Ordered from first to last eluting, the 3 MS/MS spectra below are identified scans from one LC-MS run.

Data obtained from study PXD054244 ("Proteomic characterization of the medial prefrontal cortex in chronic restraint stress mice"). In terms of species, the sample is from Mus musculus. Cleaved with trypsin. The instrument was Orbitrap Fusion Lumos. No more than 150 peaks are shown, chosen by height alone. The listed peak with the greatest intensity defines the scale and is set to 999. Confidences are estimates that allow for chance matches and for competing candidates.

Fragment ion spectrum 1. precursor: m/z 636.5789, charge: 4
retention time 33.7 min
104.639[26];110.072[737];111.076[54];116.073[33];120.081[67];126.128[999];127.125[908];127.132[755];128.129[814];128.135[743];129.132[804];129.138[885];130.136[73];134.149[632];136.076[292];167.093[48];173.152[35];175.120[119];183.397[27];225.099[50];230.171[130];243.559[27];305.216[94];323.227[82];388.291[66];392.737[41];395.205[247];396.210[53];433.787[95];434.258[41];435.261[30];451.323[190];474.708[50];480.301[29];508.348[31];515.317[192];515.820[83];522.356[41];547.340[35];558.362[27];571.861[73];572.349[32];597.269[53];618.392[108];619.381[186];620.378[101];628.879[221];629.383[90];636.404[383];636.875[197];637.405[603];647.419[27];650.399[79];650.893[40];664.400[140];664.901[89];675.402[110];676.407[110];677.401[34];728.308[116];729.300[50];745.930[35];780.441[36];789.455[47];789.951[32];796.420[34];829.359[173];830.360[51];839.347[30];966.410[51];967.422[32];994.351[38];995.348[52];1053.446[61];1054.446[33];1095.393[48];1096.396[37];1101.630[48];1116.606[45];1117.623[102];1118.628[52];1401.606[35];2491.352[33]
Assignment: [TMTpro]-K[TMTpro]EYINAYSHTMSDYGR 0.99
Labelled peaks:
175.120 y1 +R
395.205 y3 +YG
597.269 y5 +SD
728.308 y6 +M
829.359 y7 +T
966.410 y8 +H
1053.446 y9 +S
1401.606 y12 +NAY
433.787 b2²⁺ +[TMTpro]-K[TMTpro]E
515.317 b3²⁺ +Y
571.861 b4²⁺ +I
628.879 b5²⁺ +N
664.400 b6²⁺ +A
745.930 b7²⁺ +Y
789.455 b8²⁺ +S
474.708 y8-H2O²⁺
780.441 b8-H2O²⁺
225.099 int SH
110.072 imm H
136.076 imm Y
305.216 intact tag
126.128 tag reporter
127.125 tag reporter
127.132 tag reporter
128.129 tag reporter
128.135 tag reporter
129.132 tag reporter
129.138 tag reporter
130.136 tag reporter
134.149 tag reporter
111.076 imm H M+1
396.210 y3 M+1
515.820 b3²⁺ M+1
629.383 b5²⁺ M+1
664.901 b6²⁺ M+1
789.951 b8²⁺ M+1
830.360 y7 M+1
1054.446 y9 M+1

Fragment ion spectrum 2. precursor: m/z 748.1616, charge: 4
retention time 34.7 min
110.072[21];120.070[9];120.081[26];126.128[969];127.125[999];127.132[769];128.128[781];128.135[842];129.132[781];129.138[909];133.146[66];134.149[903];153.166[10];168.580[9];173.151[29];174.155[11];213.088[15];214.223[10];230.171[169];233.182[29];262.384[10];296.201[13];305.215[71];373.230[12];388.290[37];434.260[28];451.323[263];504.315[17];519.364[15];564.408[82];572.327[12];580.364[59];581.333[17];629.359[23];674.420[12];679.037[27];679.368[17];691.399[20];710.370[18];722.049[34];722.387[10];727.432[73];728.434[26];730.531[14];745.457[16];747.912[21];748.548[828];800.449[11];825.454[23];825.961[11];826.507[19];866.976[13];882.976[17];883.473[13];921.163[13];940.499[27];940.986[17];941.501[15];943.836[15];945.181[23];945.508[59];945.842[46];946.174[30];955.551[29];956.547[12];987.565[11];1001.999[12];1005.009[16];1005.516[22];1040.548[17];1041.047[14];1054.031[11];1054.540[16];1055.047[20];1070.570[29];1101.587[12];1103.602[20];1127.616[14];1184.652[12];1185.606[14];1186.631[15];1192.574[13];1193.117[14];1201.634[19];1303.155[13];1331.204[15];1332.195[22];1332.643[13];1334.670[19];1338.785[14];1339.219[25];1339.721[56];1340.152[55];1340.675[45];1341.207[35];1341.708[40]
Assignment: [TMTpro]-EFEK[TMTpro]DK[TMTpro]DDDEVFEK[TMTpro] 0.99
Labelled peaks:
451.323 y1 +K[TMTpro]
580.364 y2 +E
727.432 y3 +F
826.507 y4 +V
955.551 y5 +E
1070.570 y6 +D
1185.606 y7 +D
866.976 y9²⁺ +K[TMTpro]D
434.260 b1 +[TMTpro]-E
581.333 b2 +F
710.370 b3 +E
629.359 b5²⁺ +K[TMTpro]D
679.037 b9³⁺
722.049 b10³⁺ +E
120.081 imm F
305.215 intact tag
126.128 tag reporter
127.125 tag reporter
127.132 tag reporter
128.128 tag reporter
128.135 tag reporter
129.132 tag reporter
129.138 tag reporter
133.146 tag reporter
134.149 tag reporter
679.368 b9³⁺ M+1
722.387 b10³⁺ M+1
728.434 y3 M+1
956.547 y5 M+1

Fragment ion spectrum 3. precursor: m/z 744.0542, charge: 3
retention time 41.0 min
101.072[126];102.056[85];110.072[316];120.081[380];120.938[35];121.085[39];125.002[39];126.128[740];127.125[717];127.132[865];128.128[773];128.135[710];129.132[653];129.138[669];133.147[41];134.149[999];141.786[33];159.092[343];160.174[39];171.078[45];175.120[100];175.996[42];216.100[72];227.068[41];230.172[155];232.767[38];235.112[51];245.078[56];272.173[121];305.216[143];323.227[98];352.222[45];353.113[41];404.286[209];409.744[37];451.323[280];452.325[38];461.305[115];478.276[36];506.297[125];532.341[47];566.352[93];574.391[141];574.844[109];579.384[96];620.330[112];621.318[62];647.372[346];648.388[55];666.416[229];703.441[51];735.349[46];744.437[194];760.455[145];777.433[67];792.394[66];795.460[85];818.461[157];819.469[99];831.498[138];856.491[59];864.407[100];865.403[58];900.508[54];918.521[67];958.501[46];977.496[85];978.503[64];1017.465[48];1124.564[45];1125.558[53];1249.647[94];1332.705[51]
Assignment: [TMTpro]-VQDLASESDWESQK[TMTpro] 0.99
Labelled peaks:
451.323 y1 +K[TMTpro]
579.384 y2 +Q
666.416 y3 +S
795.460 y4 +E
792.394 y11²⁺
404.286 b1 +[TMTpro]-V
532.341 b2 +Q
647.372 b3 +D
760.455 b4 +L
831.498 b5 +A
918.521 b6 +S
1249.647 b9 +ESD
900.508 b6-H2O
101.072 imm Q
102.056 imm E
159.092 imm W
305.216 intact tag
126.128 tag reporter
127.125 tag reporter
127.132 tag reporter
128.128 tag reporter
128.135 tag reporter
129.132 tag reporter
129.138 tag reporter
133.147 tag reporter
134.149 tag reporter
452.325 y1 M+1
Likely also present: [TMTpro]-VGIEDASQFIEDNPHPR (3+, m/z 743.38): y1 175.120, y2 272.173, b2 461.305, b3 574.391, y5 620.330, b4 703.441, b5 818.461, y7 864.407, y9 1124.564